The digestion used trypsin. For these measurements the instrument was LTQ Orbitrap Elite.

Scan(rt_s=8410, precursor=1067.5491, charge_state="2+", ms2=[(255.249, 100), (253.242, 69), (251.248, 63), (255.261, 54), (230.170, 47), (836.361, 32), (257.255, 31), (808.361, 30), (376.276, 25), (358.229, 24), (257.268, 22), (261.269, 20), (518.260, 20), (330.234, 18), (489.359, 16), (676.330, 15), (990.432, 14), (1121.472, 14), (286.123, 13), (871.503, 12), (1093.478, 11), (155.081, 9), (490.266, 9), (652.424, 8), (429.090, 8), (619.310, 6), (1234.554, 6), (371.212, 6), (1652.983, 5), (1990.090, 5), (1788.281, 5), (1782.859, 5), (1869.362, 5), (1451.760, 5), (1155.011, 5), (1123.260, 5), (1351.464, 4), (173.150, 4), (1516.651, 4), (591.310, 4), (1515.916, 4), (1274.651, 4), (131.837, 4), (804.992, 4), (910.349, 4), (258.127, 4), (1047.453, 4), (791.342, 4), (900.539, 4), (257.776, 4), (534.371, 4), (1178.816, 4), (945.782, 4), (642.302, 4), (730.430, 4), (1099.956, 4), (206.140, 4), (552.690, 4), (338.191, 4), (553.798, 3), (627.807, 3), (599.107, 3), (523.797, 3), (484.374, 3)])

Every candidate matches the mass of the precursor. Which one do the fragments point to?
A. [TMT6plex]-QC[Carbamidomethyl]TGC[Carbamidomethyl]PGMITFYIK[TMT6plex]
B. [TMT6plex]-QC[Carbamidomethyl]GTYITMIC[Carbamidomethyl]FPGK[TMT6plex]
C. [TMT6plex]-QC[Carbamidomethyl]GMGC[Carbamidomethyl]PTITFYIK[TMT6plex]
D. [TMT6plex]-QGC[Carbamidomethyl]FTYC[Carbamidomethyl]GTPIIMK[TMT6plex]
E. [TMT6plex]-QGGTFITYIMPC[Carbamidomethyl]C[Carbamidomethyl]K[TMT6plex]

Option A: [TMT6plex]-QC[Carbamidomethyl]TGC[Carbamidomethyl]PGMITFYIK[TMT6plex].

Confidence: very strong, 99%
Labelled peaks: 376.28 [y1], 489.36 [y2], 652.42 [y3], 900.54 [y5], 358.23 [b1], 518.26 [b2], 619.31 [b3], 676.33 [b4], 836.36 [b5], 990.43 [b7], 1121.47 [b8], 1234.55 [b9], 330.23 [a1], 490.27 [a2], 591.31 [a3], 808.36 [a5], 1093.48 [a8], 286.12 [int(PGM)], 230.17 [whole tag]